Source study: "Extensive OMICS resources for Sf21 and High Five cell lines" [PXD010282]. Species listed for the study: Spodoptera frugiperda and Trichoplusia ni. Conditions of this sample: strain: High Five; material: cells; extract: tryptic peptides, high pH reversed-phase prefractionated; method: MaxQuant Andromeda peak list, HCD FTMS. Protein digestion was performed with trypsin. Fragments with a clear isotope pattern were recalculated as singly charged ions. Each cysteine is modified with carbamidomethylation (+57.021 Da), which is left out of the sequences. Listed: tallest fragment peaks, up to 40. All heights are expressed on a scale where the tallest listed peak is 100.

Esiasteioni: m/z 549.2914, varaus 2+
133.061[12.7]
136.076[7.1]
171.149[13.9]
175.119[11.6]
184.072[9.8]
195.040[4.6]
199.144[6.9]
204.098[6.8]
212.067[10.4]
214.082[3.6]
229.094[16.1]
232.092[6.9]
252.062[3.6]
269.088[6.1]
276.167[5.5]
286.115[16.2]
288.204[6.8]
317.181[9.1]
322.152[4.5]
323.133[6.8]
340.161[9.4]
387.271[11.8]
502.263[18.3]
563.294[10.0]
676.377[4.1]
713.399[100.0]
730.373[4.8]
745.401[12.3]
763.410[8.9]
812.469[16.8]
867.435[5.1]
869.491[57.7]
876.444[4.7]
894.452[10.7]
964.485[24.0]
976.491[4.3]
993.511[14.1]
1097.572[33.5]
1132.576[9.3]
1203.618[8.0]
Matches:
  NNGVYYVLR | 99%
Modifications: none; Formula: C50H76N14O14; Error: +1.6 ppm; Explained intensity: 55%; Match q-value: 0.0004; Protein's organism: Trichoplusia ni; Order not fixed by the main ion series: none
Ion assignments: 713.40 y5+, 869.49 y7+, 1097.57 prec+, 812.47 y6+, 286.12 b3+, 229.09 b2+, 387.27 y3+, 175.12 y1+, 212.07 b2-NH3+, 136.08 imm Y, 288.20 y2+, 269.09 b3-NH3+